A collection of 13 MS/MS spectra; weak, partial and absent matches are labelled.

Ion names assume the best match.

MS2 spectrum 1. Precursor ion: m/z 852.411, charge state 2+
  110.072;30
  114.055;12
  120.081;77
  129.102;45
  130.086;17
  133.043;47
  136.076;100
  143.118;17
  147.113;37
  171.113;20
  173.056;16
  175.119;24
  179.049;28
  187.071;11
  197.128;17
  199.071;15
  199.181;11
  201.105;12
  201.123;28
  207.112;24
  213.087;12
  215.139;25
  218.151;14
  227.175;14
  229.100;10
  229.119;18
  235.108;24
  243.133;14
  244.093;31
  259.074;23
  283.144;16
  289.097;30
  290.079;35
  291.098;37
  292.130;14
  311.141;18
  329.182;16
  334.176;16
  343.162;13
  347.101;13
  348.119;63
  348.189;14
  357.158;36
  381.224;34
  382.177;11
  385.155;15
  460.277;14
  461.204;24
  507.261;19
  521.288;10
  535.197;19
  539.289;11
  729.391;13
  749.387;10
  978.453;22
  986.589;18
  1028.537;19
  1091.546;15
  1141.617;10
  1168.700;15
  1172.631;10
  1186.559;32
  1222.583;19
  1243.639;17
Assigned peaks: 147.113 y1 +K; 381.224 y3 +PH; 539.289 y5 +GT; 291.098 b2 +(+27.99)-FD; 348.119 b3 +G; 461.204 b4 +L; 129.102 y1-18; 130.086 y1-17; 521.288 y5-18; 110.072 Imm-H; 120.081 Imm-F; 133.043 Imm-C(cam)
Peptide matches:
1. (+27.99)-FDGLAC(+57.02)NFVLGTPHK (0.40)
Observed mass: 1702.807 Da

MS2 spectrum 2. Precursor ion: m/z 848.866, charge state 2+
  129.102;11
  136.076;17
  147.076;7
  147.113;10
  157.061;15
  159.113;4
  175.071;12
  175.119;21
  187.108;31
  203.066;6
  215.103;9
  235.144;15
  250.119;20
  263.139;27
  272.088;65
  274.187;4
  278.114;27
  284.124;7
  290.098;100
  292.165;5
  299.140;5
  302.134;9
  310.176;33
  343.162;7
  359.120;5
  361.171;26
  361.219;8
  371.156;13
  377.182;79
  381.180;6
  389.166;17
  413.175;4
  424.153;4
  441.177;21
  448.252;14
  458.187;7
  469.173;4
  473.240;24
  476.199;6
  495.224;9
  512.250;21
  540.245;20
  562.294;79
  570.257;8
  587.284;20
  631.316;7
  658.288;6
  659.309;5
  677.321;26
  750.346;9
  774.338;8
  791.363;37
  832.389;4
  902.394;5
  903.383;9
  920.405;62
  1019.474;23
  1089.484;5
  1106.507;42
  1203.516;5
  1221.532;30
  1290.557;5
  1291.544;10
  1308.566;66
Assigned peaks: 175.119 y1 +R; 274.187 y2 +V; 361.219 y3 +S; 448.252 y4 +S; 562.294 y5 +N; 677.321 y6 +N(+0.98); 791.363 y7 +N; 920.405 y8 +E; 1019.474 y9 +V; 1106.507 y10 +S; 1221.532 y11 +D; 1308.566 y12 +S; 175.071 b2 +SS; 290.098 b3 +D; 389.166 b4 +V; 476.199 b5 +S; 659.309 y6-18; 774.338 y7-17; 902.394 y8-18; 903.383 y8-17; 1089.484 y10-17; 1203.516 y11-18; 1290.557 y12-18; 1291.544 y12-17; 157.061 b2-18; 272.088 b3-18; 371.156 b4-18; 458.187 b5-18; 147.076 a2; 361.171 a4; 159.113 VS-28 internal; 187.108 VS internal; 203.066 SD internal; 215.103 DV internal; 284.124 SDV-18 internal; 302.134 SDV internal; 343.162 VEN internal; 359.120 ENN(+0.98) internal
Peptide matches:
1. SSDVSDSVENN(+0.98)NSSVR (0.95)
2. SSDVSDSVENNN(+0.98)SSVR (0.05)
The fragments leave the site open.
Modifications: deamidation on N11 | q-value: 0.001 | Observed mass: 1695.717 Da

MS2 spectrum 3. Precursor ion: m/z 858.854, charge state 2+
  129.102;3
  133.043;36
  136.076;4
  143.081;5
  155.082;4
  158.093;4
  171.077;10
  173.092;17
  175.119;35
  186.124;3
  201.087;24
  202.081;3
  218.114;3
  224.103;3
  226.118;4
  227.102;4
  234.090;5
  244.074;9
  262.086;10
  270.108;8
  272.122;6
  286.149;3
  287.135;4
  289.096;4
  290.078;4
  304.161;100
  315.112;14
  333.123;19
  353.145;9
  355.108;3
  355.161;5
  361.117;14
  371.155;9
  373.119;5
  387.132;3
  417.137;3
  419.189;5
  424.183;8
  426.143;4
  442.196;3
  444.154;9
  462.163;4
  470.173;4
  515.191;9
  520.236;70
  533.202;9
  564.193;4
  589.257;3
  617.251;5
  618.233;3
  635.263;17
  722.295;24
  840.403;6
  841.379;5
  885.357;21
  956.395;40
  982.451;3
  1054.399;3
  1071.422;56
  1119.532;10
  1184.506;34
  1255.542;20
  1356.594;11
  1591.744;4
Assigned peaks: 175.119 y1 +R; 304.161 y2 +E; 419.189 y3 +D; 520.236 y4 +T; 635.263 y5 +N(+0.98); 722.295 y6 +S; 885.357 y7 +Y; 956.395 y8 +A; 1071.422 y9 +D; 1184.506 y10 +I; 1255.542 y11 +A; 1356.594 y12 +T; 201.087 b2 +AE; 361.117 b3 +C(+57.02); 462.163 b4 +T; 533.202 b5 +A; 158.093 y1-17; 286.149 y2-18; 287.135 y2-17; 617.251 y5-18; 618.233 y5-17; 1054.399 y9-17; 444.154 b4-18; 515.191 b5-18; 173.092 a2; 333.123 a3; 234.090 C(+57.02)T-28 internal; 244.074 C(+57.02)T-18 internal; 262.086 C(+57.02)T internal; 290.078 EC(+57.02) internal; 133.043 Imm-C(cam); 136.076 Imm-Y
Peptide matches:
1. AEC(+57.02)TAIDAYSN(+0.98)TDER (0.99)
Modifications: carbamidomethylation on C3 and deamidation on N11 | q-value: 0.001 | Observed mass: 1715.693 Da

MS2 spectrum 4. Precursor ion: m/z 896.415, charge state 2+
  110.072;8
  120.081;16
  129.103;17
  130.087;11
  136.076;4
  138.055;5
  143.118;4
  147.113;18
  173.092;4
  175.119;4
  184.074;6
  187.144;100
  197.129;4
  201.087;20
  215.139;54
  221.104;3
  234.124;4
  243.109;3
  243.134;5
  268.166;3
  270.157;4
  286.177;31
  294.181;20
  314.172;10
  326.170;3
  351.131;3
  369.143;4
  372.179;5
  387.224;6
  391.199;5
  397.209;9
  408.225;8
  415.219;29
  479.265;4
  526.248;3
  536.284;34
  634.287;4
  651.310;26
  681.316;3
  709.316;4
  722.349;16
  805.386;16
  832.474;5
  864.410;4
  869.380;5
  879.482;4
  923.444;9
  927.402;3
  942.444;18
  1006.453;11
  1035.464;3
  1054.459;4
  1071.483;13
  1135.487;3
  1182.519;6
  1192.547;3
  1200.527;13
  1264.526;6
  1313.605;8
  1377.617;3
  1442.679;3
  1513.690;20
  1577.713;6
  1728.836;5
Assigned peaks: 147.113 y1 +K; 294.181 y2 +F; 408.225 y3 +N; 479.265 y4 +A; 536.284 y5 +G; 651.310 y6 +N(+0.98); 722.349 y7 +A; 869.380 y8 +M(+15.99); 1135.487 y10 +EH; 1264.526 y11 +E; 1377.617 y12 +I; 215.139 b2 +TI; 286.177 b3 +A; 415.219 b4 +E; 923.444 b8; 129.103 y1-18; 130.087 y1-17; 391.199 y3-17; 634.287 y6-17; 805.386 y8-64; 942.444 y9-64; 1071.483 y10-64; 1200.527 y11-64; 1513.690 y14-64; 197.129 b2-18; 268.166 b3-18; 397.209 b4-18; 1192.547 b11-64; 187.144 a2; 387.224 a4; 173.092 AE-28 internal; 201.087 AE internal; 243.109 GAN internal; 243.134 EI internal; 314.172 IAE internal; 372.179 EIE internal; 110.072 Imm-H; 120.081 Imm-F
Peptide matches:
1. TIAEIEEHM(+15.99)AN(+0.98)GANFK (0.99)
Modifications: oxidation on M9 and deamidation on N11 | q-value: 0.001 | Observed mass: 1790.815 Da

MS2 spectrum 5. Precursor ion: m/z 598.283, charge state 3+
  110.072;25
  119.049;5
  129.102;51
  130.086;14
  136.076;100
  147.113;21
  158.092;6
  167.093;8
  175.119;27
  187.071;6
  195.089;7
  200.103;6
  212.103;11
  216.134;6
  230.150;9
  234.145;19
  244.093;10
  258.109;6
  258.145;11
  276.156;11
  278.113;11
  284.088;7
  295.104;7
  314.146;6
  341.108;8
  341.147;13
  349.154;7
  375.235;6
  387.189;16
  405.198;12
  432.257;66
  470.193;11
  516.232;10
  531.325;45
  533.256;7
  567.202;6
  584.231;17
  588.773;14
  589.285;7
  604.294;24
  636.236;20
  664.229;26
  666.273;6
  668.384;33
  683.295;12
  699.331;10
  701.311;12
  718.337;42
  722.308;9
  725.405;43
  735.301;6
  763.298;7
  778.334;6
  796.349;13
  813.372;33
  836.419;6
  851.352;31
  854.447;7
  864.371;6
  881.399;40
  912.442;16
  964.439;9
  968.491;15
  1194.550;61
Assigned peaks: 147.113 y1 +K; 276.156 y2 +E; 405.198 y3 +E; 533.256 y4 +Q; 604.294 y5 +A; 718.337 y6 +N; 881.399 y7 +Y; 230.150 b2 +KT; 699.331 b6; 813.372 b7 +N; 912.442 b8 +V; 129.102 y1-18; 130.086 y1-17; 258.145 y2-18; 387.189 y3-18; 516.232 y4-17; 701.311 y6-17; 864.371 y7-17; 796.349 b7-17; 314.146 NAQ internal; 341.147 PNE internal; 349.154 YNA internal; 584.231 PNEEN internal; 683.295 PNEENV internal; 136.076 Imm-Y
Peptide matches:
1. KTPNEENVYNAQEEK (0.99)
Modifications: none | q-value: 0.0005 | Observed mass: 1791.827 Da

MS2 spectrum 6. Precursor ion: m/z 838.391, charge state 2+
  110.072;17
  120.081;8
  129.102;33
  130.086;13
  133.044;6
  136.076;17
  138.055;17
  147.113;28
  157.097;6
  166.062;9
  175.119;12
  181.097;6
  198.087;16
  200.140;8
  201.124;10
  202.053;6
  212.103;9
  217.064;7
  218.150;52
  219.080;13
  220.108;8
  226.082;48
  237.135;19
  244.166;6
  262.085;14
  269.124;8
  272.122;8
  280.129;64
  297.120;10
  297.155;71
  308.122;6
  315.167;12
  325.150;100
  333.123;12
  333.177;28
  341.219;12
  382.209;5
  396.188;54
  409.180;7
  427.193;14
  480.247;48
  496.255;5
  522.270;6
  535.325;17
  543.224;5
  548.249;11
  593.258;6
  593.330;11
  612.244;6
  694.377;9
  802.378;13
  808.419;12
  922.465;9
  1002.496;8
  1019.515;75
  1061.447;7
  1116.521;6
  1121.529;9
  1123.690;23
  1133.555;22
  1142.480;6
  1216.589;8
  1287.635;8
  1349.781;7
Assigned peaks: 147.113 y1 +K; 218.150 y2 +A; 333.177 y3 +D; 480.247 y4 +F; 593.330 y5 +I; 694.377 y6 +T; 808.419 y7 +N; 922.465 y8 +N; 1019.515 y9 +P; 1133.555 y10 +N; 226.082 b2 +N(-17.03)Q; 325.150 b3 +V; 396.188 b4 +A; 543.224 b5 +M(+15.99); 129.102 y1-18; 130.086 y1-17; 200.140 y2-18; 201.124 y2-17; 315.167 y3-18; 1002.496 y9-17; 1216.589 y11-64; 1287.635 y12-64; 308.122 b3-17; 198.087 a2; 297.155 a3; 212.103 NP internal; 219.080 AM(+15.99) internal; 262.085 M(+15.99)N internal; 333.123 AM(+15.99)N internal; 427.193 PNNT internal; 120.081 Imm-F
Peptide matches:
1. N(-17.03)QVAM(+15.99)NPNNTIFDAK (0.55)
2. NQ(-17.03)VAM(+15.99)NPNNTIFDAK (0.20)
The fragments leave the site open.
Observed mass: 1674.767 Da

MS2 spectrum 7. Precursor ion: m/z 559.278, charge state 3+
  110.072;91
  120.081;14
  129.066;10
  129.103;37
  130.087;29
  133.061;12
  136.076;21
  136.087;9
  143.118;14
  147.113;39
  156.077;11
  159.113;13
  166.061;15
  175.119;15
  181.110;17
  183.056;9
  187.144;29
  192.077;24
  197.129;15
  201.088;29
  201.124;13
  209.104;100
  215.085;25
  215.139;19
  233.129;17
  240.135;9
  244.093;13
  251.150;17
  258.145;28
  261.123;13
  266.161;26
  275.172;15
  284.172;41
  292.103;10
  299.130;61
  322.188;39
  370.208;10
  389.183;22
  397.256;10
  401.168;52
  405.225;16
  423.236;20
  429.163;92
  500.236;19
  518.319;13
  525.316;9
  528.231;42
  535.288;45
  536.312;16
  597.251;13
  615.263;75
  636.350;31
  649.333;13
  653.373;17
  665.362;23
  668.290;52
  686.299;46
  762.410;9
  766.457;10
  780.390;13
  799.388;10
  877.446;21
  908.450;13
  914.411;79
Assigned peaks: 147.113 y1 +K; 275.172 y2 +Q; 535.288 y4 +PY; 649.333 y5 +N; 762.410 y6 +I; 877.446 y7 +D; 292.103 b3 +HN(-17.03)G; 429.163 b4 +H; 215.085 b4^2; 528.231 b5 +V; 615.263 b6 +S; 686.299 b7 +A; 799.388 b8 +L; 914.411 b9 +D; 129.103 y1-18; 130.087 y1-17; 258.145 y2-17; 597.251 b6-18; 299.130 b6-18^2; 668.290 b7-18; 401.168 a4; 500.236 a5; 233.129 PY-28 internal; 261.123 PY internal; 389.183 PYQ internal; 110.072 Imm-H; 136.076 Imm-Y
Peptide matches:
1. HN(-17.03)GHVSALDINPYQK (0.70)
Observed mass: 1674.812 Da

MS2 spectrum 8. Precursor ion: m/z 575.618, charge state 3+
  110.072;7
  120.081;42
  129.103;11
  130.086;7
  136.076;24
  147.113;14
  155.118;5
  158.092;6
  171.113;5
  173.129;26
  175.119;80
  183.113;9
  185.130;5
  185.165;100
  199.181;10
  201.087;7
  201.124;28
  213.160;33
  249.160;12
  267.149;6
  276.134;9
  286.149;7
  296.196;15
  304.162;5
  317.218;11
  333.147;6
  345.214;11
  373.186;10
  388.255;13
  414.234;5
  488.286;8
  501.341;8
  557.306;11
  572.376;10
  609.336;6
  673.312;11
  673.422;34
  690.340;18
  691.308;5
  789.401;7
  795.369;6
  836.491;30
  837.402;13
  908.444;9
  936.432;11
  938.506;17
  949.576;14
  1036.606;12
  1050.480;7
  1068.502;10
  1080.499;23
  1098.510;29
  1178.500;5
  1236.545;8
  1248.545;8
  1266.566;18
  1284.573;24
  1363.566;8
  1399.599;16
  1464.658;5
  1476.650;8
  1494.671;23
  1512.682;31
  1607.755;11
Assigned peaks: 175.119 y1 +R; 304.162 y2 +E; 488.286 y4 +AL; 690.340 y6 +DS; 789.401 y7 +V; 1284.573 y12; 1399.599 y13 +D; 1512.682 y14 +L; 213.160 b2 +VL; 936.432 b9; 158.092 y1-17; 286.149 y2-18; 557.306 y5-18; 673.312 y6-17; 1266.566 y12-18; 1494.671 y14-18; 1607.755 y15-18; 185.165 a2; 908.444 a9; 171.113 AV internal; 173.129 SL-28 internal; 183.113 SL-18 internal; 201.124 SL internal
Peptide matches:
1. VLLDADSLAVDSALER and a calcium ion in place of two protons (+37.947 Da), position not fixed by the fragments (0.90)
Observed mass: 1723.832 Da

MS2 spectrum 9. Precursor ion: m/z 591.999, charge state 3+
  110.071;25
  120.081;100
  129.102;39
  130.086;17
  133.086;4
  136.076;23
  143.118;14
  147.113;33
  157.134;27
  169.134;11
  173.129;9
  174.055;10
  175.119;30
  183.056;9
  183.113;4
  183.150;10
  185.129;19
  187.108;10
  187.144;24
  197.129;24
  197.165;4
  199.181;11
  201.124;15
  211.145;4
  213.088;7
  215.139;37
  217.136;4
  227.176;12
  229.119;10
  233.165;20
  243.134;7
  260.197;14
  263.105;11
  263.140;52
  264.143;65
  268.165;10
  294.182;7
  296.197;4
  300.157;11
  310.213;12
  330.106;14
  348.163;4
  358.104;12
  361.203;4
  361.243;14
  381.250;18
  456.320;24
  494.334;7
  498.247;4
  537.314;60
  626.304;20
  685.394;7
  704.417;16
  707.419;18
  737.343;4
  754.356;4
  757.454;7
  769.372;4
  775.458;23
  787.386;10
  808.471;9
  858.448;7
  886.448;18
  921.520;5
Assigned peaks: 147.113 y1 +K; 260.197 y2 +L; 361.243 y3 +T; 704.417 y6 +TLE; 775.458 y7 +A; 787.386 b7; 886.448 b8 +V; 129.102 y1-18; 130.086 y1-17; 757.454 y7-18; 169.134 b3-18^2; 769.372 b7-18
Peptide matches:
1. KILDDDSVIATLETLK (0.90)
Modifications: none | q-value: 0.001 | Observed mass: 1772.975 Da | Peptide ends: one end was not made by the enzyme

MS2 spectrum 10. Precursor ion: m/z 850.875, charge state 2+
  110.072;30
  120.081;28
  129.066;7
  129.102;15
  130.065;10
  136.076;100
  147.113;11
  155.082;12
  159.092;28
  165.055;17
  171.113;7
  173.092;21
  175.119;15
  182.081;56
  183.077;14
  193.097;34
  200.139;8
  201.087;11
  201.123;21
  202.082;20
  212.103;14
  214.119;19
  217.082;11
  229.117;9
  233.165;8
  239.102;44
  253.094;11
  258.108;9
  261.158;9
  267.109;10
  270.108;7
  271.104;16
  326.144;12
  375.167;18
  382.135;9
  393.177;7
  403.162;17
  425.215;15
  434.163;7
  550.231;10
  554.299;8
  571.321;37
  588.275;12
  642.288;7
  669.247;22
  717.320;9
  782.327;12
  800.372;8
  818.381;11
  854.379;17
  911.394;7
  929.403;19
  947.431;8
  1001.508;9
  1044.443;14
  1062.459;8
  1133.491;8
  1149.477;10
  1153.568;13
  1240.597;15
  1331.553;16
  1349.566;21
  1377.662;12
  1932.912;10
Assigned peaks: 182.081 y1 +Y; 239.102 y2 +G; 201.087 b2 +EA; 258.108 b3 +G; 818.381 b7; 947.431 b8 +E; 1062.459 b9 +D; 1133.491 b10 +A; 1349.566 b12 +TD; 183.077 b2-18; 403.162 b4-18; 550.231 b5-18; 800.372 b7-18; 1044.443 b9-18; 1331.553 b12-18; 173.092 a2; 129.066 AG internal; 171.113 LG internal; 201.123 DL-28 internal; 217.082 TD internal; 229.117 DL internal; 233.165 FL-28 internal; 261.158 FL internal; 267.109 HE internal; 382.135 HED internal; 110.072 Imm-H; 120.081 Imm-F; 136.076 Imm-Y
Peptide matches:
1. EAGYFLHEDATDLGY (0.99)
Modifications: none | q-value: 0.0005 | Observed mass: 1699.735 Da | Peptide ends: one end was not made by the enzyme

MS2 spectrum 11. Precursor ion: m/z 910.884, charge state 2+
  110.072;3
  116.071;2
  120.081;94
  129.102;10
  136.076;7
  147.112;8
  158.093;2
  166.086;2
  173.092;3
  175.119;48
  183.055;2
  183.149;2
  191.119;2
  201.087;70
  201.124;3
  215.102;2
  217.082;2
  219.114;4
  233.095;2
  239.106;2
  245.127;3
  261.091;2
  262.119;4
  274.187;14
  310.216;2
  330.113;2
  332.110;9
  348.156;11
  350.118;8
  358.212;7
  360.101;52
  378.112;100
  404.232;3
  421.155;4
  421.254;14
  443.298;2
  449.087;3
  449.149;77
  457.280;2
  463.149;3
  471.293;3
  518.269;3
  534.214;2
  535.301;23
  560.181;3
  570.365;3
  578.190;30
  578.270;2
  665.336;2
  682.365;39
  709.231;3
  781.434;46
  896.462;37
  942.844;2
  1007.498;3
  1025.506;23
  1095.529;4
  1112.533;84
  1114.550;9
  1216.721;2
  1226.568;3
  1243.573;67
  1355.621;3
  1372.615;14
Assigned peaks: 175.119 y1 +R; 274.187 y2 +V; 421.254 y3 +F; 535.301 y4 +N; 682.365 y5 +F; 781.434 y6 +V; 896.462 y7 +D; 1025.506 y8 +E; 1112.533 y9 +S; 1243.573 y10 +M; 1372.615 y11 +E; 378.112 b3 +C(+39.99)SF; 449.149 b4 +A; 578.190 b5 +E; 709.231 b6 +M; 158.093 y1-17; 404.232 y3-17; 518.269 y4-17; 665.336 y5-17; 1007.498 y8-18; 360.101 b3-18; 560.181 b5-18; 350.118 a3; 421.155 a4; 173.092 AE-28 internal; 191.119 FA-28 internal; 201.087 AE internal; 215.102 DV internal; 217.082 SE internal; 219.114 FA internal; 233.095 EM-28 internal; 261.091 EM internal; 262.119 FN internal; 332.110 SED internal; 348.156 FAE internal; 463.149 MSED internal; 120.081 Imm-F
Peptide matches:
1. C(+39.99)SFAEMSEDVFNFVR (0.70)
Observed mass: 1819.753 Da

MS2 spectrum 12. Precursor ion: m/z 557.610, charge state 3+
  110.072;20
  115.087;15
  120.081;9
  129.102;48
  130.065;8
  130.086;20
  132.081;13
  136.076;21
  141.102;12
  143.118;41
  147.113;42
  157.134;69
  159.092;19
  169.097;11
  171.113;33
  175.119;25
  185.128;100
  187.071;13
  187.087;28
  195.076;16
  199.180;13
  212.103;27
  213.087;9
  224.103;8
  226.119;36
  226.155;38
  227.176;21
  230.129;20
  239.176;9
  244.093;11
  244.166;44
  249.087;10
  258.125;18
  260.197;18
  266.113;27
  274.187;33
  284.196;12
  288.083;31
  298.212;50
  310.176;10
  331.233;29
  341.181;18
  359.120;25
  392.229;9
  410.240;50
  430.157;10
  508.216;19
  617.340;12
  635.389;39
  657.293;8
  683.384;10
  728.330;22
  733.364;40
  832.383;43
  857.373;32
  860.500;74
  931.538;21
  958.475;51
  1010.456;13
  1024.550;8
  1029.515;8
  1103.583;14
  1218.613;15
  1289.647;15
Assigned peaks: 147.113 y1 +K; 244.166 y2 +P; 508.216 y4 +PS(+79.97); 733.364 y6 +PK; 958.475 y8 +PQ; 1029.515 y9 +A; 185.128 b2 +IA; 284.196 b3 +V; 129.102 y1-18; 130.086 y1-17; 226.155 y2-18; 410.240 y4-98; 635.389 y6-98; 860.500 y8-98; 931.538 y9-98; 1103.583 y11-98; 1218.613 y12-98; 1289.647 y13-98; 157.134 a2; 244.093 ADG internal; 288.083 DGD internal; 359.120 ADGD internal
Peptide matches:
1. IAVADGDAPQPKPS(+79.97)PK (0.98)
Modifications: phosphorylation on S14 | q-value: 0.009 | Observed mass: 1669.808 Da

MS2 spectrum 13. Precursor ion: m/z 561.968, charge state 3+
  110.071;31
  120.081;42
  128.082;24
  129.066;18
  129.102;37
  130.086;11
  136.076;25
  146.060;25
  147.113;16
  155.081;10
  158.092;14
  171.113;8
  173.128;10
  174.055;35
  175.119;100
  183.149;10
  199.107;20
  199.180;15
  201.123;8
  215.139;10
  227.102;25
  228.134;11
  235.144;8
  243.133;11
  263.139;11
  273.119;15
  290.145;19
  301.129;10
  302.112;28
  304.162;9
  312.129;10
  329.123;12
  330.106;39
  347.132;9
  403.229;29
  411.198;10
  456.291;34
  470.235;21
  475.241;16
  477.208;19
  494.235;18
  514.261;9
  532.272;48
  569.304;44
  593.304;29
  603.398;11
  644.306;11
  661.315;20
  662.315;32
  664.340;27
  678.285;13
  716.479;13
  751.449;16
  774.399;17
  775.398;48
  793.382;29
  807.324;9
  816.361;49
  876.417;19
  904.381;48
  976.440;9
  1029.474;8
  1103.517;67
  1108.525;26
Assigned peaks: 175.119 y1 +R; 494.235 y3 +W(+31.99)T; 593.304 y4 +V; 664.340 y5 +A; 793.382 y6 +E; 129.102 b2^2 +KK; 158.092 y1-17; 477.208 y3-17; 876.417 y7-64; 120.081 Imm-F
Peptide matches:
1. KKNLFIM(+15.99)EAVW(+31.99)TR (0.85)
Modifications: oxidation on M7 and dioxidation on W11 | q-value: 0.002 | Observed mass: 1682.882 Da

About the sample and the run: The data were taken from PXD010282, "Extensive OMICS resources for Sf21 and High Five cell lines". The study's record names Spodoptera frugiperda and Trichoplusia ni. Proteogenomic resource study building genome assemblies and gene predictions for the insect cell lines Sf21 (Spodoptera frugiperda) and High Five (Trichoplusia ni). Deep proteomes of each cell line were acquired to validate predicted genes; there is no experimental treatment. Proteolysis: trypsin. Note that fragments of known charge are reported as if singly charged.